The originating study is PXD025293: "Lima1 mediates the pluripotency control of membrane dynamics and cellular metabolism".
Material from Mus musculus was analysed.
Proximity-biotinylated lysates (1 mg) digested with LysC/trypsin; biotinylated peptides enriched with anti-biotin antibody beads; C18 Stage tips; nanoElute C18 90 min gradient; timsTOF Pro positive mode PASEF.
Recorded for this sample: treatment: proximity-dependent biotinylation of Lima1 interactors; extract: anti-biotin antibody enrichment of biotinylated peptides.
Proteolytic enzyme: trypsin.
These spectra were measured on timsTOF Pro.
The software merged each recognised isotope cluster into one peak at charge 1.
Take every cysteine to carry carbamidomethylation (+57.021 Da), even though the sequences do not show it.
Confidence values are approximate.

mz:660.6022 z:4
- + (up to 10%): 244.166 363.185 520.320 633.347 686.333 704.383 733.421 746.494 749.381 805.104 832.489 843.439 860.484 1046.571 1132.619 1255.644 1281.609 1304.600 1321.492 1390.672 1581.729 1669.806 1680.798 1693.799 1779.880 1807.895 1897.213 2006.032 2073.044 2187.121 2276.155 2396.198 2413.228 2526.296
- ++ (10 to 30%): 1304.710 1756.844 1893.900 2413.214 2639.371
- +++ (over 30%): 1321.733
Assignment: ILHAVLVHSGDNHGGHYVVYLNPK - very high
Modified residues: none
Elemental formula: C121H183N35O32
Calculated mass: 2638.3768 Da
Error: +1.1 ppm
Bond coverage: 12 of 23
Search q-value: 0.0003
Organism: Mus musculus
Order not shown by the fragments: A4-V7, G10-D11, N12-G15, H16-Y17, Y20-N22, P23-K24
Annotated peaks: 244.17 = y2 +PK, 733.42 = y6, 832.49 = y7 +V, 1132.62 = y9 +HY, 749.38 = y13^2, 1669.81 = y15 +GD, 1756.84 = y16 +S, 1893.90 = y17 +H, 2276.16 = y21, 2413.21 = y22 +H, 2526.30 = y23 +L, 746.49 = b7, 1807.90 = b17, 2006.03 = b19 +VV, 2396.20 = b22 +YLN, 2187.12 = y20-H2O, 2639.37 = precursor